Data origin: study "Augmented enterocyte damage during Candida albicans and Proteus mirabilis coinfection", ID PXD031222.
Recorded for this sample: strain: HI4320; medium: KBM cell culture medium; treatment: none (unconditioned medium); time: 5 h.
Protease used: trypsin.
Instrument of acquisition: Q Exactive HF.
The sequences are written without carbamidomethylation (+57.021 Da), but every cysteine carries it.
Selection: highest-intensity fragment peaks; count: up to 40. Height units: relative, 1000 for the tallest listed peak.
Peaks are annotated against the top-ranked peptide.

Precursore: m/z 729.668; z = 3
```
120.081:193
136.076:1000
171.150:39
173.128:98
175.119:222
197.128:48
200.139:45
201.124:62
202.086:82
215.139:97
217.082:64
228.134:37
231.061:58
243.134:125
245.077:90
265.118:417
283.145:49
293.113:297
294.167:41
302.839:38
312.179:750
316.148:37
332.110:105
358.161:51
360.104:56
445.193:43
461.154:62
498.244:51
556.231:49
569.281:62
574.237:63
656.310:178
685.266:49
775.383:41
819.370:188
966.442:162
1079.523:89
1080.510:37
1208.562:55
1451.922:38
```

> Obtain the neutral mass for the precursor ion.
The calculation (m/z − 1.00728) × 3 returns 2185.982 Da.

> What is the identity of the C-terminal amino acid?
R, arginine.

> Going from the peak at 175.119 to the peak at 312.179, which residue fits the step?
That is a gap of 137.060, so it matches histidine (H) (residue mass 137.059).

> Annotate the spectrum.
175.12 y(1) +R
312.18 y(2) +H
498.24 y(4) +AD
569.28 y(5) +A
656.31 y(6) +S
819.37 y(7) +Y
966.44 y(8) +F
1079.52 y(9) +L
1208.56 y(10) +E
293.11 b(2) +YE
294.17 y(2)-18
265.12 a(2)
197.13 LT-18 internal
215.14 LT internal
217.08 TD internal
231.06 DD internal
243.13 EL internal
245.08 DE internal
332.11 TDD internal
358.16 DEL internal
360.10 DDE internal
445.19 LTDD internal
461.15 TDDE internal
120.08 immonium F
136.08 immonium Y

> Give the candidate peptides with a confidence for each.
1. YELTDDELELFYSAADHR | very high